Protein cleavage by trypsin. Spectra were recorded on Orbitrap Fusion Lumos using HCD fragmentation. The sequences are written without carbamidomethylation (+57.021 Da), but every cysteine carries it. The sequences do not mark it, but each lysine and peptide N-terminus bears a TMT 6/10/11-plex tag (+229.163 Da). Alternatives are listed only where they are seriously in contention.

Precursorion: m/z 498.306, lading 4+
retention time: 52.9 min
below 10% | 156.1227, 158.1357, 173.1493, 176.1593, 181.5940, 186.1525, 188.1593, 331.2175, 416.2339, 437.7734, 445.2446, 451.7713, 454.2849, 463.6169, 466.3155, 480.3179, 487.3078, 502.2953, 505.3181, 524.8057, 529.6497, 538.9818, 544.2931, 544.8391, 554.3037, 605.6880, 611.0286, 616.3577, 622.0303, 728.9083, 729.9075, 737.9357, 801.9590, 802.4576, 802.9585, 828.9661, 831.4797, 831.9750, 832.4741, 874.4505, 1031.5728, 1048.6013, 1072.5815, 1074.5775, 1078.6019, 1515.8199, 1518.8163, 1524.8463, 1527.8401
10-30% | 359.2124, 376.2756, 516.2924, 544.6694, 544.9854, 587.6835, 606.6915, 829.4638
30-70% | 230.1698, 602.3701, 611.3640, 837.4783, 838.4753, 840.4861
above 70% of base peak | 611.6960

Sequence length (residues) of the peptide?
It has 9 residues.

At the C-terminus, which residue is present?
Lysine [K].

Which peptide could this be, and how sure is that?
{"EGKEEKPEK": "99%"}

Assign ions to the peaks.
230.1698: cleaved tag
331.2175: a1
359.2124: b1
376.2756: y1
416.2339: b2
451.7713: b4++
463.6169: b6+++
480.3179: y4++
487.3078: y2-H2O
505.3181: y2
516.2924: b5++
538.9818: b8+++
544.6694: y8+++
544.8391: y5++
602.3701: y3
1031.5728: b5

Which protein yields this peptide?
Brain abundant membrane attached signal protein 1 (BASP1, A0A8D0PSH7), residues 53 to 61.

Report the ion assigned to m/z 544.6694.
The peak at m/z 544.6694 is assigned to y8+++, which represents the last 8 residues (GKEEKPEK), charge 3+.

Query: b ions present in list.
b1, b2, b4, b5, b6 and b8.